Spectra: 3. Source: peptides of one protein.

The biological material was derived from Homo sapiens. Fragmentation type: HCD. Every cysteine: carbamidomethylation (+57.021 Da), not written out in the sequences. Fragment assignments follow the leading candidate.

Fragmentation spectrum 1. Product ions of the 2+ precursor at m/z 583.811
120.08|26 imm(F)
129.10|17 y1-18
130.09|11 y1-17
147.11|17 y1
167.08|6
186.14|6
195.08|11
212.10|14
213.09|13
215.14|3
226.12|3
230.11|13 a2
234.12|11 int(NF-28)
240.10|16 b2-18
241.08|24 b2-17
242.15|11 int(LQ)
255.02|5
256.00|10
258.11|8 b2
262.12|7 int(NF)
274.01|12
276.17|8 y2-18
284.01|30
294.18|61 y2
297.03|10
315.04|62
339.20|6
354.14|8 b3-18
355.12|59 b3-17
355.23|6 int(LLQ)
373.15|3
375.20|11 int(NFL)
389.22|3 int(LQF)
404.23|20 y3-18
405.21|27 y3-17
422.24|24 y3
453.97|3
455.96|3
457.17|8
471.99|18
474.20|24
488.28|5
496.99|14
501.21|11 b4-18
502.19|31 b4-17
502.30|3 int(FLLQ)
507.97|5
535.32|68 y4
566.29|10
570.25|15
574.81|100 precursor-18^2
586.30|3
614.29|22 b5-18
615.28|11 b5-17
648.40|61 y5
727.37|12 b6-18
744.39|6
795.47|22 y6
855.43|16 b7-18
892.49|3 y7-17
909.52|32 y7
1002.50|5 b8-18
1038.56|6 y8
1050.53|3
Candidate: QENFLLQFK, probability 99%

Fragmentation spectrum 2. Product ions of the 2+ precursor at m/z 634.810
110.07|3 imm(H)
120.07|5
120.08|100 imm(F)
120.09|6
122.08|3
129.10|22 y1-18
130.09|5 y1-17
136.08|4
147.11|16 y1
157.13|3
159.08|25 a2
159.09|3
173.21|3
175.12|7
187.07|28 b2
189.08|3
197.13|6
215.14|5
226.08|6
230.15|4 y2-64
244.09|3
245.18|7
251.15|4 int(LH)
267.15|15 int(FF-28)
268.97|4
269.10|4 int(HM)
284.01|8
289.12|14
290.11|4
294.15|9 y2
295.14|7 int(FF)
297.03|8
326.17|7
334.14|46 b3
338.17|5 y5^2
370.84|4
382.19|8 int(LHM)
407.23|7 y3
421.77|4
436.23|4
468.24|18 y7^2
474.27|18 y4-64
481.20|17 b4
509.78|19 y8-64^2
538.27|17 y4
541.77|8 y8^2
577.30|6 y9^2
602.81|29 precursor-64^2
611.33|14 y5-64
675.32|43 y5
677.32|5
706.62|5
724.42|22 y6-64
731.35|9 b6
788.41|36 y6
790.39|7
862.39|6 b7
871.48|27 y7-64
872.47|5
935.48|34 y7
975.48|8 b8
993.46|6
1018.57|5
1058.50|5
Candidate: DAFFLHMLM(+15.99)K, probability 99%

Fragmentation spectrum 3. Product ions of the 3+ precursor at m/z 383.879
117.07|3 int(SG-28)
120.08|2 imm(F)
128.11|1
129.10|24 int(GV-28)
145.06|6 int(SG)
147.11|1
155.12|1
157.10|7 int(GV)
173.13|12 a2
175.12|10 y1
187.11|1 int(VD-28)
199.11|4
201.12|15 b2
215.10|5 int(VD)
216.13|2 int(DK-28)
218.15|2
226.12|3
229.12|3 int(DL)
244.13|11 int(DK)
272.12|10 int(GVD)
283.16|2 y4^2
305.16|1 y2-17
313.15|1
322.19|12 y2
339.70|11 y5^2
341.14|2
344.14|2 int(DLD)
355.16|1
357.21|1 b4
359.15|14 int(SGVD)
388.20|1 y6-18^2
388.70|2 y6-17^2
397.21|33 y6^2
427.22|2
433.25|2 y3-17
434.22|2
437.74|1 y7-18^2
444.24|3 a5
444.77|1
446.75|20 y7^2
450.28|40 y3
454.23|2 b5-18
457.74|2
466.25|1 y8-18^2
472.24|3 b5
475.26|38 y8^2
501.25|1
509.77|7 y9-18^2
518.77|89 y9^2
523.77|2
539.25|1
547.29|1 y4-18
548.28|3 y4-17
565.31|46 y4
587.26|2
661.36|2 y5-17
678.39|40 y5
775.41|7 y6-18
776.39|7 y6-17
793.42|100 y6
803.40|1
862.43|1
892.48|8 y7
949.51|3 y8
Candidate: ISGVDLDKFR, probability 99%

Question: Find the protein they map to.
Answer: Secretagogin (SCGN, O76038).

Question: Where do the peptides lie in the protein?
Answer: DAFFLHMLMK (38-47), QENFLLQFK (181-189), ISGVDLDKFR (237-246).

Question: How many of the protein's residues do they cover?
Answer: 29 of the 276 residues, or 11%.